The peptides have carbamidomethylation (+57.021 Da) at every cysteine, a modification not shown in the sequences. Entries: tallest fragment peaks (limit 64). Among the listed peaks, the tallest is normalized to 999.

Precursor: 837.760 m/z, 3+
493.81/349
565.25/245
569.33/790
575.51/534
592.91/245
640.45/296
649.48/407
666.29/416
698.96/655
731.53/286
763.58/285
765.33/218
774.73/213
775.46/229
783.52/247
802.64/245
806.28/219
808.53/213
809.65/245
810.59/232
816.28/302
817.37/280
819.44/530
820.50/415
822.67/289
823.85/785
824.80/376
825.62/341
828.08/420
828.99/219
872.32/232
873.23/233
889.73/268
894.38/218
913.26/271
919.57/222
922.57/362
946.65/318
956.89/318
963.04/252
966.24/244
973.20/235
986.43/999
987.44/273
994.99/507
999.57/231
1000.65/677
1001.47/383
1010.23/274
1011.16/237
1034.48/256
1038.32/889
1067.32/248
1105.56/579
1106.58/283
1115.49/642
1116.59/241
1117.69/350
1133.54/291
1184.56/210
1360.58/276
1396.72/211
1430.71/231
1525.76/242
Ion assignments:
986.43  y9
493.81  y9^2
1115.49  y10
565.25  b6
783.52  b8
1184.56  b12
592.91  b12^2
649.48  b13^2
1396.72  b14
698.96  b14^2
1525.76  b15
763.58  b15^2
872.32  y8-17
640.45  b13-18^2
987.44  y9 isotope
1116.59  y10 isotope
Candidates:
1. LPVVGVMSTGNELVEPDEALQEGK, 90%
Molecular formula: C108H179N27O39S | Intensity explained: 26% | Backbone bonds with an ion: 6 of 23 | Neutral mass: 2510.258 Da

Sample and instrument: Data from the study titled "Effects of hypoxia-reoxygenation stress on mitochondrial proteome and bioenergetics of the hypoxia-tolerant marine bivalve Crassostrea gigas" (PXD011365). The sample was sourced from Magallana gigas. Digestion of the proteins employed trypsin. Fragment tolerance: 0.5 m/z.